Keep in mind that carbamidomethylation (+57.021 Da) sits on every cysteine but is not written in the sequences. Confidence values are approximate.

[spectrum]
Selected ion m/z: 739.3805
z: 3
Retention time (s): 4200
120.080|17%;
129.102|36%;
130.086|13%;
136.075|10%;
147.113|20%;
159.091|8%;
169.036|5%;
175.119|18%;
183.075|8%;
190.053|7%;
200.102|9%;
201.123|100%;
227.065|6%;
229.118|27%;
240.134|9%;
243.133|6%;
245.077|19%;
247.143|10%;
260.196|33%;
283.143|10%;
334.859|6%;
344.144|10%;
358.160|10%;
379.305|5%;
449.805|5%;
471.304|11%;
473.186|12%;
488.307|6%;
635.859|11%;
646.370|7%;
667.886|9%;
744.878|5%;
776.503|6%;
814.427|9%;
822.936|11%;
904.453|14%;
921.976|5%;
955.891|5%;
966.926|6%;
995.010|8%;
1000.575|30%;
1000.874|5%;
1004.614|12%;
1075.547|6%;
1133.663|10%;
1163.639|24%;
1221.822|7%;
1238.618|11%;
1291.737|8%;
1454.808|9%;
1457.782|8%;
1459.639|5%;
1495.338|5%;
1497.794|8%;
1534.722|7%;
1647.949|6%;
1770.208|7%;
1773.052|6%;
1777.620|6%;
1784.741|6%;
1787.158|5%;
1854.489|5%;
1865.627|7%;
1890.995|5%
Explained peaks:
y1-18 129.102
y2 260.196
y9 1000.575
y10 1163.639
y1 147.113
imm. F 120.080
y1-17 130.086
internal IED 358.160
imm. Y 136.075
internal EDV 344.144
y12 1454.808
y11 1291.737
y11^2+ 646.370
y4 488.307
Putative peptide: (+43.01)-DIEDVFYKYGAIRDIDLK 0.45; else DIEDVFYK(+43.01)YGAIRDIDLK 0.40
Protein: Serine/arginine-rich splicing factor 1 (SRSF1, Q07955)
Precursor neutral mass: 2215.120 Da

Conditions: In terms of species, the sample is from Homo sapiens. Peptides were produced with trypsin as the protease. The peptide ions were fragmented by HCD.